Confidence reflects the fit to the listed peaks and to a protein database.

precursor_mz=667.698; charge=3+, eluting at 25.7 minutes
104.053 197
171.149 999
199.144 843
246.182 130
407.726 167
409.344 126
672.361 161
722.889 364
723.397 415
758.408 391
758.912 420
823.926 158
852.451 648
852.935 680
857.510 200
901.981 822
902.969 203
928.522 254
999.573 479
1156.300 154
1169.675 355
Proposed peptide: VVVGMATC[+71.0371]GIAAGARPVMVK
Confidence: 0.90
Other possibilities: n/a
Modifications: propionamide on C8
Intensity explained: 84%
Species: Eubacterium maltosivorans
Precursor neutral mass: 2000.072 Da
Order not fixed by the main ion series: G9-I10, G13-M18, V19-K20
Peak annotations: 104.053 is Imm-M, 171.149 is a2, 199.144 is b2, 246.182 is y2, 672.361 is y13(2+), 722.889 is y14(2+), 723.397 is y14(2+) M+1, 758.408 is y15(2+), 758.912 is y15(2+) M+1, 823.926 is y16(2+), 852.451 is y17(2+), 857.510 is y8, 901.981 is y18(2+), 928.522 is y9, 999.573 is y10, 1169.675 is y12

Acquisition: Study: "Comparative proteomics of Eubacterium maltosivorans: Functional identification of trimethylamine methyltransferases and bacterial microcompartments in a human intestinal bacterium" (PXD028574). Taxon: Eubacterium maltosivorans. Sample details: material: cells; medium: basal medium with 2.5 g/L peptone and 2.5 g/L yeast extract; treatment: betaine; dose: 20 mM; time: late exponential phase. The proteins underwent trypsin digestion. Acquisition: HCD on Orbitrap Exploris 480.